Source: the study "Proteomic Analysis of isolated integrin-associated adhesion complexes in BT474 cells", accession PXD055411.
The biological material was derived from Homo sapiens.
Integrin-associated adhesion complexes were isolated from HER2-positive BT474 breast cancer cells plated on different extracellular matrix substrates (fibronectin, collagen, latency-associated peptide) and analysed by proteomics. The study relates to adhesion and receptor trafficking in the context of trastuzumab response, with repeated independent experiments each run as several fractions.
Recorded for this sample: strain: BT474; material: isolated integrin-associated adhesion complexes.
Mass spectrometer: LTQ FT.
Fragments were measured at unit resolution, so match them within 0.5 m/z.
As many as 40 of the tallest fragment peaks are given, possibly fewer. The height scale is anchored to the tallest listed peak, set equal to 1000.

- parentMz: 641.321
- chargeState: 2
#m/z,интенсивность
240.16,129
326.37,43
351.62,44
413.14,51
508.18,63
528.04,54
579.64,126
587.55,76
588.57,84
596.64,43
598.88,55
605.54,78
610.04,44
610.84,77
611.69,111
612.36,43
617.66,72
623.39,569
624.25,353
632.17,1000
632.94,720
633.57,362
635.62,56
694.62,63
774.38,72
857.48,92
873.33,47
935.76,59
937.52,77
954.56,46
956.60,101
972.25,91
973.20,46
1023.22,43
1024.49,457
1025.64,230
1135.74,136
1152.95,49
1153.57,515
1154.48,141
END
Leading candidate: KESYSVYVYK[Oxidation]
Estimated confidence: 0.99
Monoisotopic mass: 1280.6289 Da
Intensity explained: 49%
Bonds covered: 7 of 9
Peak identities: 326.37 -> y2, 588.57 -> y4, 774.38 -> y6, 937.52 -> y7, 1024.49 -> y8, 1153.57 -> y9, 508.18 -> b4, 694.62 -> b6, 857.48 -> b7, 956.60 -> b8, 1135.74 -> y9-H2O, 240.16 -> b2-H2O, 632.17 -> prec-H2O 2+, 1025.64 -> y8 isotope, 1154.48 -> y9 isotope